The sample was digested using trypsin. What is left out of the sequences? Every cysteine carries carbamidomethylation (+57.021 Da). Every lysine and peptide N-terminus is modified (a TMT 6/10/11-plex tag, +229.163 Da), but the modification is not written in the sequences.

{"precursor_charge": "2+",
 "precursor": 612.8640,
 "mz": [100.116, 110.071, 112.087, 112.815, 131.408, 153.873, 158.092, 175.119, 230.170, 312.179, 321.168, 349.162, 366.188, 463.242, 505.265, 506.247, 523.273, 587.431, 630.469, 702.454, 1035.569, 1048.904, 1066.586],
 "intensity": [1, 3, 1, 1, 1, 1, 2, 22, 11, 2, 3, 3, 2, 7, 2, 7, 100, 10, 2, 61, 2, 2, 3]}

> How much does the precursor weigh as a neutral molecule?
By the relation M = (m/z − 1.00728) × 2, M is 1223.713 Da.

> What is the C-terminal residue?
Residue: arginine (R).

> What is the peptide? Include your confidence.
KDPGGHR (probable, 95%)

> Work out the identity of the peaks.
imm H 110.071, imm R-17 112.087, y1-17 158.092, y1 175.119, cleaved tag 230.170, y2 312.179, int PGGH 349.162, y5-17 506.247, y5 523.273, b1 587.431, b2 702.454

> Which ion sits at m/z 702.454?
m/z 702.454 is due to b2, that is, the first 2 residues (KD), charge 1+.